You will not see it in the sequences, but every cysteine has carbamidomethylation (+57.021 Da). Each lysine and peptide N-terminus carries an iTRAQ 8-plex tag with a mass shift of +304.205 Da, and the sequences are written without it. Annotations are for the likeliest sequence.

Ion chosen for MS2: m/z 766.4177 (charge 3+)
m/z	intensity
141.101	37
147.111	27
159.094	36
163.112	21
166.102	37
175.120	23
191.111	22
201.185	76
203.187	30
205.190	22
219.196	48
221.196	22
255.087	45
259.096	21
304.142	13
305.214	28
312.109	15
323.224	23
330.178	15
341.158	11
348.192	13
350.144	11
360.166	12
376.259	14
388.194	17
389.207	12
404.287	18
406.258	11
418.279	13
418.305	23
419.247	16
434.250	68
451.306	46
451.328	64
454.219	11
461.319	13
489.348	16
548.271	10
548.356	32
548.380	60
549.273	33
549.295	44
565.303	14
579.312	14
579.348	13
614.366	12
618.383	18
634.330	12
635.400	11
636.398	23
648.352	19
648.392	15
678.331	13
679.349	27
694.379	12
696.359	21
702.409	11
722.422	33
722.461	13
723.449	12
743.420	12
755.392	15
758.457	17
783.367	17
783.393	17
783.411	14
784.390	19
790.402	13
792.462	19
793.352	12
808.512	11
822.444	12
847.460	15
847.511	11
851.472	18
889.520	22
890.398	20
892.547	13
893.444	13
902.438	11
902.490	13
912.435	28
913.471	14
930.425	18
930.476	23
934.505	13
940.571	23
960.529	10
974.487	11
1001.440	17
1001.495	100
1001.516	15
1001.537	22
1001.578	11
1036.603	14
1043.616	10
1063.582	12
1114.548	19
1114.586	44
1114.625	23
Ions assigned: 1001.495 is b6, 434.250 is b1, 451.328 is y1, 548.380 is y2, 1114.586 is b7, 722.422 is y4, 549.273 is b2, 912.435 is b5-H2O, 305.214 is intact tag, 930.476 is b5, 696.359 is b3, 792.462 is y13-H2O^2+, 618.383 is y3-NH3, 783.393 is b4, 755.392 is a4, 1036.603 is y8, 348.192 is LFS internal, 678.331 is b3-H2O, 892.547 is y6, 635.400 is y3, 406.258 is a1
Proposed peptide: EDFSFALFSGGLSSPK (confidence 99%)
Backbone bonds with an ion: 13 of 15
Protein match: Purple acid phosphatase (Ahy_A08g041228, A0A445C231)
Position in protein: 156-171
Neutral mass: 2296.231 Da

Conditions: Source species: Arachis hypogaea. Conditions of this sample: run type: fraction series; material: shell; extract: high-pH reversed-phase peptide fraction; itraq channels: mixed treatment conditions. Proteolysis was carried out with trypsin. The mass spectrometer used for acquisition was TripleTOF 5600.